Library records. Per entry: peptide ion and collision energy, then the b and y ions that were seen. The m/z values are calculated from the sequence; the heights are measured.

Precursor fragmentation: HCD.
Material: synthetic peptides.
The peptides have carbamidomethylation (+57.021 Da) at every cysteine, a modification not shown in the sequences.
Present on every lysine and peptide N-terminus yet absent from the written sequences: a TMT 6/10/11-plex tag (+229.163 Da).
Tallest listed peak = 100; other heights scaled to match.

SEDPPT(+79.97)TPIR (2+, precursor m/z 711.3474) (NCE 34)
175.1190	8	y1
317.2022	3	b1
385.2558	3	y3
446.2448	4	b2
486.3035	4	y4
561.2718	100	b3
861.4230	2	y7

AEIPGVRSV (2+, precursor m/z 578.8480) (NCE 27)
205.1183	19	y2
301.2073	23	b1
361.2194	4	y3
430.2499	55	b2
476.7925	100	b7²⁺
520.3085	27	b8²⁺
543.3340	80	b3
614.3621	58	y6
697.4082	13	b5
727.4461	36	y7
796.4766	16	b6
856.4887	15	y8

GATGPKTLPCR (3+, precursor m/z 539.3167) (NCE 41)
175.1190	100	y1
287.1917	9	b1
358.2288	11	b2
432.2024	26	y3
459.2765	14	b3
485.8079	36	b6²⁺
502.2997	4	y6²⁺
516.2979	22	b4
536.3318	46	b7²⁺
545.2864	11	y4
550.8260	10	y7²⁺
592.8738	27	b8²⁺
629.8606	9	y9²⁺
646.3341	10	y5
665.3792	11	y10²⁺
721.4155	20	b10²⁺
1157.6663	7	y8

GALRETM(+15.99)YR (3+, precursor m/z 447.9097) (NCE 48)
175.1190	64	y1
287.1917	34	b1
314.2106	38	b4²⁺
338.1823	22	y2
358.2288	100	b2
378.7319	7	b5²⁺
429.2558	13	b6²⁺
471.3128	35	b3
584.3051	1	b8²⁺

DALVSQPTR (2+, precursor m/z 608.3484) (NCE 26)
175.1190	67	y1
345.1971	69	b1
373.2194	25	y3
416.2343	34	b2
529.3184	47	b3
588.3100	32	y5
628.3867	58	b4
687.3784	37	y6
715.4188	23	b5
800.4625	29	y7
843.4774	100	b6
871.4996	81	y8
1041.5778	40	b8

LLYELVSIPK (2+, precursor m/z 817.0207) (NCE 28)
343.2543	18	b1
376.2757	2	y1
456.3383	18	b2
473.3285	100	y2
586.4125	11	y3
619.4017	10	b3
673.4446	29	y4
748.4443	17	b4
772.5130	15	y5
861.5283	19	b5
885.5970	10	y6
960.5967	23	b6
1014.6396	6	y7
1047.6288	14	b7
1160.7128	9	b8
1177.7030	6	y8
1290.7871	5	y9

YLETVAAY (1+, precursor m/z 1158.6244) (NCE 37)
182.0812	1	y1
393.2336	79	b1
506.3176	44	b2
635.3602	100	b3
736.4079	83	b4
835.4763	29	b5
906.5134	19	b6
977.5505	3	b7

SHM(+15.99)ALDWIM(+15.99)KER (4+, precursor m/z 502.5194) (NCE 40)
175.1190	22	y1
227.6342	50	b2²⁺
270.1565	1	y4³⁺
301.1519	56	b3²⁺
304.1616	3	y2
317.2022	28	b1
331.2133	5	y3²⁺
336.6705	17	b4²⁺
404.7310	2	y4²⁺
450.7260	7	b6²⁺
454.2611	100	b2
461.2731	3	y5²⁺
554.3127	8	y6²⁺
601.2966	3	b3
611.8262	8	y7²⁺
668.3682	4	y8²⁺
703.8868	4	y9²⁺
900.4446	2	b6

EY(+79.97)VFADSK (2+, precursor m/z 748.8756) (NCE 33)
359.2128	24	b1
376.2757	11	y1
463.3078	100	y2
578.3347	14	y3
602.2424	18	b2
649.3718	14	y4
701.3109	17	b3
796.4402	18	y5
848.3793	13	b4
895.5087	8	y6
919.4164	9	b5
1034.4434	41	b6
1121.4753	2	b7
1138.5383	7	y7

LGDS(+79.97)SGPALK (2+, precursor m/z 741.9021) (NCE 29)
343.2543	53	b1
376.2757	100	y1
400.2757	11	b2
489.3598	25	y2
515.3027	98	b3
657.4497	31	y4
682.3010	6	b4
801.5032	49	y6
826.3546	11	b6
968.5015	16	y7
994.4444	5	b8
1107.5284	6	b9
1140.5499	8	y9

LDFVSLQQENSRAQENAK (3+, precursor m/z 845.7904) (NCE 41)
343.2543	22	b1
376.2757	30	y1
447.3128	15	y2
458.2812	100	b2
561.3558	18	y3
566.8173	4	y8²⁺
605.3496	41	b3
623.8387	8	y9²⁺
690.3984	11	y4
704.4180	25	b4
752.3893	2	y11²⁺
791.4501	25	b5
816.4186	3	y12²⁺
818.4570	7	y5
823.9386	2	b12²⁺
872.9606	2	y13²⁺
889.4941	11	y6
904.5341	8	b6
916.4766	6	y14²⁺
966.0108	3	y15²⁺
1032.5928	8	b7
1039.5450	6	y16²⁺
1045.0292	3	b16²⁺
1097.0585	3	y17²⁺
1160.6512	1	b8